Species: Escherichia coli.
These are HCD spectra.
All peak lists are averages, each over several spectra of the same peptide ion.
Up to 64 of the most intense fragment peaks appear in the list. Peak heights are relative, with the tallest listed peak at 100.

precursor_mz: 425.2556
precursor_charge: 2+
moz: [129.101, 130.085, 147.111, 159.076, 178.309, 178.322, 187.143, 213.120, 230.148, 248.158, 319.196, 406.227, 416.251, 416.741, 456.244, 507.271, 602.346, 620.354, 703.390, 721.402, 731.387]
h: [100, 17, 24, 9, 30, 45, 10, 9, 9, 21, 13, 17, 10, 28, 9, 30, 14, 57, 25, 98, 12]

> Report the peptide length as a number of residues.
Length: 8 residues.

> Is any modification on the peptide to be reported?
No modification to report.

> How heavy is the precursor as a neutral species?
Result 848.497 Da; calc: (m/z − 1.00728) × 2.

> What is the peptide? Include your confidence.
KTLTSATK (very high, 99%)

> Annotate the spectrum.
147.111 -> y1, 248.158 -> y2, 319.196 -> y3, 406.227 -> y4, 507.271 -> y5, 620.354 -> y6, 721.402 -> y7, 230.148 -> b2, 602.346 -> b6, 703.390 -> b7, 129.101 -> y1-H2O, 130.085 -> y1-NH3, 213.120 -> b2-NH3, 416.251 -> p-H2O^2, 416.741 -> p-NH3^2, 159.076 -> int(SA)

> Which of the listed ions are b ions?
b2, b6 and b7.

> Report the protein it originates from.
D-malate dehydrogenase [decarboxylating] (dmlA, P76251), residues 184 to 191.

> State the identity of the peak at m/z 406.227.
m/z 406.227 is assigned as y4, that is, the last 4 residues (SATK), charge 1+.